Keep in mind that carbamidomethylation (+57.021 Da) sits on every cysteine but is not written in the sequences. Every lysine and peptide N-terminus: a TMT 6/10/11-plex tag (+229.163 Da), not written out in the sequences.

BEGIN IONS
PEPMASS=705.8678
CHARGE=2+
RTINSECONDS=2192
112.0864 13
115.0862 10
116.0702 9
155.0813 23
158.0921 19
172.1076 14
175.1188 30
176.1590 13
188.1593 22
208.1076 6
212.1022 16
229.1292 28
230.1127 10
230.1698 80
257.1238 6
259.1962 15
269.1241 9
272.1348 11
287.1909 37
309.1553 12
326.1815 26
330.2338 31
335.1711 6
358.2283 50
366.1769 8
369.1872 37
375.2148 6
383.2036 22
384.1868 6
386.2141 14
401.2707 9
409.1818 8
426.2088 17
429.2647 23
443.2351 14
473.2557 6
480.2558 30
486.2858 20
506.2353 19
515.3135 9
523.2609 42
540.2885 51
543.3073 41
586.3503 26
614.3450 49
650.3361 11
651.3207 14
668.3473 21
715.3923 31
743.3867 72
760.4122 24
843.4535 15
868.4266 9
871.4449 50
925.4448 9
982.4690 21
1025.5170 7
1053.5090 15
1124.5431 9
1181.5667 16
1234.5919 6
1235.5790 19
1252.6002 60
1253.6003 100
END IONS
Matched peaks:
230.1698  tag ion
743.3867  b7
540.2885  y6
358.2283  b2
871.4449  b8
614.3450  b6
523.2609  y6-NH3
543.3073  b5
287.1909  b1
369.1872  y4-NH3
715.3923  a7
330.2338  a2
175.1188  y1
586.3503  a6
429.2647  b3
155.0813  int(PG)
982.4690  y11
668.3473  y7
486.2858  b4
158.0921  y1-NH3
426.2088  y5-NH3
212.1022  int(GPG)
843.4535  a8
1053.5090  y12
259.1962  a1
386.2141  y4
443.2351  y5
651.3207  y7-NH3
112.0864  immonium R-NH3
309.1553  int(PGPG)
272.1348  y3-NH3
868.4266  y9
515.3135  a5
925.4448  y10
401.2707  a3
1124.5431  y13
269.1241  int(GPGG)
366.1769  int(PGPGG)
1025.5170  b10
257.1238  int(AAGG)
Top candidate: GAAGGAEQPGPGGR
Estimated probability: 0.99
Modifications: only the fixed ones
Chemical formula: C55[13C]4H96N19[15N]O20
Theoretical neutral mass: 1409.7214 Da
Precursor error: -0.3 ppm
Backbone bonds with an ion: 11 of 13
Protein match: Ethanolamine-phosphate cytidylyltransferase (PCYT2, Q99447)
Species: Homo sapiens
Measured neutral mass: 1409.721 Da
Order not fixed by the main ion series: P11-G13

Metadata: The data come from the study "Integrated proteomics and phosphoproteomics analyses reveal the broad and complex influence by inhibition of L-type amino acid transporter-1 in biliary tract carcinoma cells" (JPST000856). Source organism: Homo sapiens. Sample details: strain: KKU-100; material: biliary tract cancer cells; extract: whole proteome. The protease used was trypsin. Which instrument? Q Exactive.